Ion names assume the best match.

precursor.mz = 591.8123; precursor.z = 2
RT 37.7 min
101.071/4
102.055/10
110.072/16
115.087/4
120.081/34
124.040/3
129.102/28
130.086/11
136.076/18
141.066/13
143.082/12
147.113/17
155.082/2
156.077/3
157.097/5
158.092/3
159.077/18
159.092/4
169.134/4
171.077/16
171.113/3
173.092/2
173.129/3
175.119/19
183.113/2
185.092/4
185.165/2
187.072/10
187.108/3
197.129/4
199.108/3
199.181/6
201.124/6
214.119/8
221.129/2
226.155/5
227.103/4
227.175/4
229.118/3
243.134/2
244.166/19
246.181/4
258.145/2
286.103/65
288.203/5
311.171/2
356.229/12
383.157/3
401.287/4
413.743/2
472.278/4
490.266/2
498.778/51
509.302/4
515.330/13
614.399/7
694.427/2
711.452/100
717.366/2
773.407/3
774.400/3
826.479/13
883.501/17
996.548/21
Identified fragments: y1 +R at 175.119, y2 +L at 288.203, y3 +L at 401.287, y4 +N at 515.330, y5 +V at 614.399, y6 +P at 711.452, y6²⁺ at 356.229, y7 +D at 826.479, y7²⁺ at 413.743, y8 +G at 883.501, y9 +P(ox) at 996.548, y9²⁺ at 498.778, b2 +GE at 187.072, y1-NH3 at 158.092, y6-NH3 at 694.427, y9-NH3²⁺ at 490.266, a2 at 159.077, internal P(ox)G-CO at 143.082, internal PV-CO at 169.134, internal P(ox)G at 171.077, internal PV at 197.129, internal LL-CO at 199.181, internal VN at 214.119, internal LL at 227.175, internal P(ox)GD at 286.103, internal PVN at 311.171, internal P(ox)GDP at 383.157, immonium E at 102.055
Ranking:
1. GEP(ox)GDPVNLLR (90%)
Molecular formula: C50H83N15O18; Precursor mass error: +5.1 ppm; Intensity explained: 64%; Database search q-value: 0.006; Protein: Ficolin-3 (FCN3, O75636); Protein positions: 75-85; Organism: Homo sapiens; Measured neutral mass: 1181.610 Da; Residues whose order the peaks leave open: G1-E2

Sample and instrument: The study covers Homo sapiens and Mycobacterium tuberculosis H37Rv. Conditions of this sample: material: exhaled breath condensate; extract: total protein, trypsin digest. Proteins were proteolysed with trypsin. What were the spectra measured on? Q Exactive HF-X.